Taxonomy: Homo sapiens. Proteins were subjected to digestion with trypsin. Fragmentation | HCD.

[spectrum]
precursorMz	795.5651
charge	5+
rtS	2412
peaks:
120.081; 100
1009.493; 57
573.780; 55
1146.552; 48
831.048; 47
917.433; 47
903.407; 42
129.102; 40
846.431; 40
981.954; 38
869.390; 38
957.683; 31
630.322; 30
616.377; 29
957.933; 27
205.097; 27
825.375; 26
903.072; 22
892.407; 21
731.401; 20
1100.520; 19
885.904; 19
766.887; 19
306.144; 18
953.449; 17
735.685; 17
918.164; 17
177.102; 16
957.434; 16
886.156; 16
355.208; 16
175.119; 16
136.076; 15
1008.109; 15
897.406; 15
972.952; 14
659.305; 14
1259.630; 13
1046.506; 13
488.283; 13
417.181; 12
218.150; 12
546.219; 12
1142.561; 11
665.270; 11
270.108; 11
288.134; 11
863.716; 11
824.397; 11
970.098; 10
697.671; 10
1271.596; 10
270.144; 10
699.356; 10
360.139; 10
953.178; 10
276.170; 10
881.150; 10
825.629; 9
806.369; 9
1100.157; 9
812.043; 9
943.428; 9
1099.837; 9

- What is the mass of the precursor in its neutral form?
  3972.789 Da, from (m/z − 1.00728) × 5.

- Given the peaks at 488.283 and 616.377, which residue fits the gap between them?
  A difference of 128.094 is observed; it matches lysine (K), residue mass 128.095.

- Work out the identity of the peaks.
  120.08: Imm-F, 136.08: Imm-Y, 175.12: y1, 177.10: a2, 205.10: b2, 276.17: FK internal, 288.13: b3-H2O, 306.14: b3, 360.14: TEE internal, 488.28: y4, 546.22: b5-H2O, 573.78: y9²⁺, 616.38: y5, 630.32: y10²⁺, 659.31: b6-H2O, 697.67: y18³⁺, 731.40: y6, 735.69: y19³⁺, 766.89: y13²⁺, 806.37: b7-H2O, 812.04: y22³⁺, 831.05: y23³⁺, 846.43: y7, 869.39: y24³⁺, 903.07: y25³⁺, 903.41: y25³⁺ 13C, 917.43: y16²⁺, 972.95: y17-H2O²⁺, 981.95: y17²⁺, 1008.11: y28³⁺, 1009.49: y8, 1099.84: y30³⁺, 1146.55: y9, 1259.63: y10

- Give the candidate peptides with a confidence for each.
  FGTEELFKDEATDGGGDNKEGEDSSVIHYDDKAIER, 0.99

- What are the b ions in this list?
  b2 and b3.

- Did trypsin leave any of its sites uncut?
  No cut occurred after K8, K19 and K32, so the count is 3.

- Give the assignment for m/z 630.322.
  What appears at m/z 630.322 is y10²⁺, namely the last 10 residues (IHYDDKAIER), charge 2+.